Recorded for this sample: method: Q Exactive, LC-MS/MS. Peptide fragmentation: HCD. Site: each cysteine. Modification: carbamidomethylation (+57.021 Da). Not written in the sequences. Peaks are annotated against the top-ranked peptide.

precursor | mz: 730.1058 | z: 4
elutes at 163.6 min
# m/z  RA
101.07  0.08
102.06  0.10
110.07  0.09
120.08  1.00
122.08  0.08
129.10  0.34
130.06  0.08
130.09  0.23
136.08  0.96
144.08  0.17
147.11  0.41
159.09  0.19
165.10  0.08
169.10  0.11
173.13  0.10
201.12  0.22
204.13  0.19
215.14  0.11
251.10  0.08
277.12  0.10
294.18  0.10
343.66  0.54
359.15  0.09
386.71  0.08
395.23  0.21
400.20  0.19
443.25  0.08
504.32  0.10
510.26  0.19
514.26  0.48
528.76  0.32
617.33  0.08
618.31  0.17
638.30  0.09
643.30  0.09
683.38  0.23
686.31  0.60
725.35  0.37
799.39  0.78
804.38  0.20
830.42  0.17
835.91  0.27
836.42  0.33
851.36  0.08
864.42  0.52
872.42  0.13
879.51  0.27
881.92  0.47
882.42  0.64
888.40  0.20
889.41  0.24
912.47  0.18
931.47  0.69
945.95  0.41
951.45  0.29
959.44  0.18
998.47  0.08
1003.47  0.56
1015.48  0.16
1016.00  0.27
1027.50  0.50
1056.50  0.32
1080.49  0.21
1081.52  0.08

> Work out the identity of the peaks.
120.08 [imm F], 136.08 [imm Y], 799.39 [b7], 931.47 [b16^2+], 882.42 [b15^2+ isotope], 686.31 [b6], 1003.47 [y17^2+], 343.66 [b6^2+], 864.42 [y15^2+], 1027.50 [b9], 514.26 [b9^2+], 881.92 [b15^2+], 945.95 [y16^2+], 147.11 [y1], 725.35 [y6], 129.10 [y1-H2O], 528.76 [y9^2+], 1056.50 [y9], 835.91 [y14^2+], 130.09 [y1-NH3], 395.23 [y3], 888.40 [y7], 400.20 [b7^2+], 510.26 [y4], 959.44 [y8], 912.47 [b8], 169.10 [internal-PA], 102.06 [imm E], 294.18 [y2], 638.30 [y5], 251.10 [internal-YS], 101.07 [imm Q]

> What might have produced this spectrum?
PTRSEDLLDYGPFRDVPAYSQDTFK
P(correct): 99%
Competing matches: none in contention